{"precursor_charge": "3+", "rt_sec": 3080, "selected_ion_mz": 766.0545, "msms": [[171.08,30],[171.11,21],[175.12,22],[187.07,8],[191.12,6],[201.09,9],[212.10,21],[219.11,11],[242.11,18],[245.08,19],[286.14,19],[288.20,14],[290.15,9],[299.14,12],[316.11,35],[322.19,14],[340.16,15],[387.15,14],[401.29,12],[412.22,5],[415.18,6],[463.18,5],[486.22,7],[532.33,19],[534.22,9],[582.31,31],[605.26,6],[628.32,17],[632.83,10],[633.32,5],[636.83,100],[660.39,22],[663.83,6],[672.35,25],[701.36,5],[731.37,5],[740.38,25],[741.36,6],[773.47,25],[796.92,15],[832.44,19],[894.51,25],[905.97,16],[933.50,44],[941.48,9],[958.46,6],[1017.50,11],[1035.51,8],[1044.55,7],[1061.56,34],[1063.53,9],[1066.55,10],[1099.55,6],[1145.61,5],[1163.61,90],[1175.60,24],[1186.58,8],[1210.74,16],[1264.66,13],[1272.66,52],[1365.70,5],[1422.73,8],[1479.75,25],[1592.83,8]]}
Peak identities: 894.51 y7; 1066.55 y9 +GD; 1163.61 y10 +P; 582.31 y10²⁺; 1264.66 y11 +T; 632.83 y11²⁺; 1365.70 y12 +T; 1422.73 y13 +G; 1479.75 y14 +G; 740.38 y14²⁺; 1592.83 y15 +L; 796.92 y15²⁺; 832.44 y16²⁺ +A; 905.97 y17²⁺ +F; 941.48 y18²⁺ +A; 1063.53 y20²⁺ +DE; 171.11 b2 +VA; 286.14 b3 +D; 415.18 b4 +E; 486.22 b5 +A; 731.37 y14-H2O²⁺; 290.15 int. AFA; 316.11 int. ADE; 463.18 int. DEAF
Candidates, best first:
- VADEAFALGGTTPGDSYLRIDK	high, 99%
Mods: none | Formula: C101H158N26O35 | Monoisotopic mass: 2295.1383 Da | Precursor mass error: +1.5 ppm | Explained intensity: 38% | Cleavages seen: 13 of 21 | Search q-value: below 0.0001 | Protein's organism: Frankia alni | Neutral mass: 2295.142 Da

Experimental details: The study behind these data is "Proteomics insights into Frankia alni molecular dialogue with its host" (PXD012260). Taxon: Frankia alni ACN14a. Experimental condition: strain: ACN14a. The proteins underwent trypsin digestion. MS instrument: Q Exactive.